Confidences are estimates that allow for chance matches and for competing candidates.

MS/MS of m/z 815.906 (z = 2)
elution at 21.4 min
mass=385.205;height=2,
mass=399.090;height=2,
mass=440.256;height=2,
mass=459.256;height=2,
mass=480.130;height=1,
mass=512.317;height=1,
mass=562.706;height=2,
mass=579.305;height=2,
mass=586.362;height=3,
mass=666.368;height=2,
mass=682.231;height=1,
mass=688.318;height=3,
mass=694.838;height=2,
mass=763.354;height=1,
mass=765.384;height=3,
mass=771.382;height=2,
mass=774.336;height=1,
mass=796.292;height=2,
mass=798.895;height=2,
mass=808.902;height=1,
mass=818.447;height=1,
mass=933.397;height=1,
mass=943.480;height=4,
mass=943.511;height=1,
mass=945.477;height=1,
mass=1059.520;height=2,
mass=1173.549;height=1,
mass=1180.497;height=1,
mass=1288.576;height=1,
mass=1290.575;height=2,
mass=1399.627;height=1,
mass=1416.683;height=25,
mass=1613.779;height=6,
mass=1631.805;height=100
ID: TIKDDDENNGLIQR
Chance of being right: 0.90
PTMs: none; Formula: C66H111N21O27; Matched intensity: 23%; Cleavages seen: 6 of 13; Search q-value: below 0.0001; Protein: Magnesium transport protein CorA (corA, A0A1M5M5I4); Protein positions: 238-251; Order taken from the database: E7-N9, G10-R14
What each peak is:
mass=385.205;height=2 [none],
mass=399.090;height=2 [none],
mass=440.256;height=2 [b(4)-H2O],
mass=459.256;height=2 [none],
mass=480.130;height=1 [none],
mass=512.317;height=1 [y(4)-NH3],
mass=562.706;height=2 [none],
mass=579.305;height=2 [none],
mass=586.362;height=3 [y(5)],
mass=666.368;height=2 [none],
mass=682.231;height=1 [none],
mass=688.318;height=3 [b(6)],
mass=694.838;height=2 [none],
mass=763.354;height=1 [none],
mass=765.384;height=3 [y(13)^2+],
mass=771.382;height=2 [none],
mass=774.336;height=1 [none],
mass=796.292;height=2 [none],
mass=798.895;height=2 [none],
mass=808.902;height=1 [none],
mass=818.447;height=1 [none],
mass=933.397;height=1 [none],
mass=943.480;height=4 [none],
mass=943.511;height=1 [y(8)],
mass=945.477;height=1 [none],
mass=1059.520;height=2 [none],
mass=1173.549;height=1 [y(10)],
mass=1180.497;height=1 [none],
mass=1288.576;height=1 [y(11)],
mass=1290.575;height=2 [none],
mass=1399.627;height=1 [y(12)-NH3],
mass=1416.683;height=25 [y(12)],
mass=1613.779;height=6 [none],
mass=1631.805;height=100 [none]

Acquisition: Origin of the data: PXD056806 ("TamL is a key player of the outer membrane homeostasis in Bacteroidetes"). The material is from Flavobacterium johnsoniae. The sample: medium: CYE medium. Proteins were digested with trypsin. The peptides were measured on timsTOF Pro.